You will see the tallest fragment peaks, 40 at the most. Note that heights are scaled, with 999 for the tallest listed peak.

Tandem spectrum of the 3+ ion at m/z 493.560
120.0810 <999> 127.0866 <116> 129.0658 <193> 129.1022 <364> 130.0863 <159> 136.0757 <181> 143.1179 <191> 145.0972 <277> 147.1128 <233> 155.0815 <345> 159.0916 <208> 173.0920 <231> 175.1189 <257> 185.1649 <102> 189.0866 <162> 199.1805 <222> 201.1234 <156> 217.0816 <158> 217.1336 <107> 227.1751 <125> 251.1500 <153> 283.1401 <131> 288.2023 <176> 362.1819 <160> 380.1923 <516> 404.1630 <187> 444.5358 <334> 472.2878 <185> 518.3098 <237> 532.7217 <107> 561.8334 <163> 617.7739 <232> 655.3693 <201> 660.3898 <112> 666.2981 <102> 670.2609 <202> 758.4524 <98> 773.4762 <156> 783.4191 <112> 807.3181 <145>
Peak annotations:
175.12: y1
670.26: y5
807.32: y6
404.16: y6++
532.72: y8++
617.77: y10++
666.30: y11++
444.54: y11+++
217.13: a2
120.08: F immonium
136.08: Y immonium
159.09: W immonium
Peptide matches: {"FPGIWAHGDYC(+57.02)R": "confident"}
Explained intensity: 36%; Backbone bonds with an ion: 6 of 11; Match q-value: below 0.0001; From protein: Acetoacetyl-CoA synthetase (AACS, Q86V21); Order not shown by the fragments: G3-I4, W5-A6, G8-C11

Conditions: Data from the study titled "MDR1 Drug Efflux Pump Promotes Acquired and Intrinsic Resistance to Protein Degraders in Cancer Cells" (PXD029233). Sample species: Homo sapiens. Experimental condition: strain: SUM159; material: cancer cells; resistance: MZ1-resistant; extract: total proteome. Enzymatic digestion was performed using trypsin. The fragments were produced by HCD.